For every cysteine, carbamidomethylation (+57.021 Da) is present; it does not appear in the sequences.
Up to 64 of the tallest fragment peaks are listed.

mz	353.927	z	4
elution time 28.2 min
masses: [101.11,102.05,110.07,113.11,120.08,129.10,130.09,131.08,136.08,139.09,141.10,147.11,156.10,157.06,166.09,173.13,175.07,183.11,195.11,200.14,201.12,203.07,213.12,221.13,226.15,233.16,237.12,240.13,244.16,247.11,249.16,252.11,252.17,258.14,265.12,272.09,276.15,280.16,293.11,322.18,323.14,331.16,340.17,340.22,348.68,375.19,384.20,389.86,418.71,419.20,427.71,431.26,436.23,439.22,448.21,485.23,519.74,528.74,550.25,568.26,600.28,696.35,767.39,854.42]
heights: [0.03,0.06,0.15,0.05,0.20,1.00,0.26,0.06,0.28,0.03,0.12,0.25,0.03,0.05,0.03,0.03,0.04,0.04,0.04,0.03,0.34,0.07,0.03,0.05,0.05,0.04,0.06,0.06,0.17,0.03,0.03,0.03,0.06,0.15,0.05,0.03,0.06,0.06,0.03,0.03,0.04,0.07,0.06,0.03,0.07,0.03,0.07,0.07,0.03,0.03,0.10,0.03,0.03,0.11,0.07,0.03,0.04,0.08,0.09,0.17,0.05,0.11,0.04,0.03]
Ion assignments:
147.11  y1
276.15  y2
439.22  y3
568.26  y4
696.35  y5
348.68  y5 2+
767.39  y6
384.20  y6 2+
854.42  y7
427.71  y7 2+
485.23  y8 2+
528.74  y9 2+
129.10  y1-H2O
130.09  y1-NH3
258.14  y2-H2O
550.25  y4-H2O
340.17  y5-NH3 2+
375.19  y6-H2O 2+
418.71  y7-H2O 2+
419.20  y7-NH3 2+
519.74  y9-H2O 2+
201.12  a2
175.07  SD-CO internal
200.14  AK internal
203.07  SD internal
265.12  EY-CO internal
293.11  EY internal
331.16  KSD internal
101.11  immonium K
102.05  immonium E
136.08  immonium Y
Rank 1: DLKSDSAKEYEK
Est. probability: 99%
Modified residues: none
Molecular formula: C60H97N15O24
Share of listed intensity explained: 67%
Backbone bonds with an ion: 9 of 11
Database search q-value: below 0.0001
Protein match: Protein disulfide-isomerase (MEDL_49254, A0A8S3TYR7)
Protein positions: 159-170
Species: Mytilus edulis
Neutral mass: 1411.679 Da
Order not shown by the fragments: D1-K3

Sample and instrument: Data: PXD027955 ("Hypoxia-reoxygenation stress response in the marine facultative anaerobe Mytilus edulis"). The sample derives from Mytilus edulis. Recorded for this sample: material: digestive gland mitochondria; extract: phosphoprotein enrichment; treatment: normoxic control. The sample was digested using trypsin. The instrument was Q Exactive.